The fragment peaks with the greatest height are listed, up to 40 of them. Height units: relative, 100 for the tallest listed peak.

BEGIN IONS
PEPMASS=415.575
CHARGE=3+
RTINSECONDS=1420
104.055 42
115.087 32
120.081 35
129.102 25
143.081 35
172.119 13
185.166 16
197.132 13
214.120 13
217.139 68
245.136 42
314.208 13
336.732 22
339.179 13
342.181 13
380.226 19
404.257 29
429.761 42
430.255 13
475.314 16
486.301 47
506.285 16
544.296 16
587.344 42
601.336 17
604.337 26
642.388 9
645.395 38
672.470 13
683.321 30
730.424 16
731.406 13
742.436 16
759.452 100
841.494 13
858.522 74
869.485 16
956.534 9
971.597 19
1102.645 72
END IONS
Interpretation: AAMIVNQLTRK
P(correct): 0.99
Modified residues: none
Chemical formula: C53H97N17O15S
Monoisotopic mass: 1243.7071 Da
Share of listed intensity explained: 58%
Cleavages seen: 7 of 10
Precursor neutral mass: 1243.703 Da
Residues whose order the peaks leave open: Q7-L8, T9-K11
Interpreted peaks:
  404.257 y3
  645.395 y5
  759.452 y6
  380.226 y6(2+)
  858.522 y7
  429.761 y7(2+)
  971.597 y8
  486.301 y8(2+)
  1102.645 y9
  587.344 y10(2+)
  143.081 b2
  129.102 y1-H2O
  841.494 y7-NH3
  115.087 a2
  214.120 int VN
  104.055 imm. M

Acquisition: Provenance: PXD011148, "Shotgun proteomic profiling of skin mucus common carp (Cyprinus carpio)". The sample material stems from Cyprinus carpio. Recorded for this sample: material: skin mucus; treatment: Ichthyophthirius multifiliis exposure by cohabitation; time: 9 days post-exposure; group: exposed 9 days. Digestion enzyme: trypsin. Mass spectrometer: TripleTOF 5600.